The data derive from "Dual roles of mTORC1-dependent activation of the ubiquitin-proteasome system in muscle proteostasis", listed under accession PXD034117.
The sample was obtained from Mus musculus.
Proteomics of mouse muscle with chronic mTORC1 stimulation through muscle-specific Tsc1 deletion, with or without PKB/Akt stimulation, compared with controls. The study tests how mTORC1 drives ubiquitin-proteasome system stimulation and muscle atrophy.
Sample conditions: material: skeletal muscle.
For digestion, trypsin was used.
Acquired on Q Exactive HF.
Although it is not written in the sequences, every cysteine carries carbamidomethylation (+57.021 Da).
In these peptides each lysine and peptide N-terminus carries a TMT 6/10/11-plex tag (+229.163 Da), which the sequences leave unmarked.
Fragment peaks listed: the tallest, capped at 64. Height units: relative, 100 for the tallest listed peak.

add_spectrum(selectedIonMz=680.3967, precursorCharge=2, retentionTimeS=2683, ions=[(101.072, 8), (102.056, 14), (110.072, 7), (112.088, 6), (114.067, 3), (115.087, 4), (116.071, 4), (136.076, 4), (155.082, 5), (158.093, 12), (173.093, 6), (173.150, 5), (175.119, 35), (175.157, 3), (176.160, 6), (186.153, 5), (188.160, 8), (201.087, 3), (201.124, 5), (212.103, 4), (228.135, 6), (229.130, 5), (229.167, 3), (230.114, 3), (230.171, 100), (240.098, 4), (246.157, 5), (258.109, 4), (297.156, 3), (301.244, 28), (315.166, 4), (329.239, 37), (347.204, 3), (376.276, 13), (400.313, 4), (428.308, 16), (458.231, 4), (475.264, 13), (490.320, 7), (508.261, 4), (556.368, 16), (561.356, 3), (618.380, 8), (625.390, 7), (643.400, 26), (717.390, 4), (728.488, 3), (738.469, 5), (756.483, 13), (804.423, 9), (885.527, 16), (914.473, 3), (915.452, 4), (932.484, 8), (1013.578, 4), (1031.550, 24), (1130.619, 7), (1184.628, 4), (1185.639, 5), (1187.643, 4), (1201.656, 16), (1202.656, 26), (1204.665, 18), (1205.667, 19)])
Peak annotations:
y(1) +R 175.119
y(2) +A 246.157
y(3) +T 347.204
y(4) +Q 475.264
y(6) +LE 717.390
y(7) +S 804.423
y(8) +Q 932.484
y(9) +V 1031.550
b(1) +V 329.239
b(2) +V 428.308
b(3) +Q 556.368
b(4) +S 643.400
b(5) +L 756.483
b(6) +E 885.527
b(7) +Q 1013.578
y(1)-NH3 158.093
y(2)-NH3 229.130
y(8)-H2O 914.473
y(8)-NH3 915.452
b(4)-H2O 625.390
b(5)-H2O 738.469
a(1) 301.244
a(2) 400.313
a(5) 728.488
int. TA-H2O 155.082
int. TA 173.093
int. SL 201.124
int. QT-H2O 212.103
int. VQ 228.135
int. QT 230.114
int. EQ-H2O 240.098
int. EQ 258.109
int. VQS-H2O 297.156
int. VQS 315.166
imm. Q 101.072
imm. E 102.056
imm. R-NH3 112.088
whole tag 230.171
Sequence: VVQSLEQTAR - 0.99
Modifications: only the fixed ones | Chemical formula: C55[13C]4H103N16[15N]O19 | Calculated mass: 1358.7721 Da | Error: +5.0 ppm | Backbone bonds with an ion: 9 of 9 | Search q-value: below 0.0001 | Protein's organism: Mus musculus | Measured neutral mass: 1358.779 Da | Residues whose order the peaks leave open: none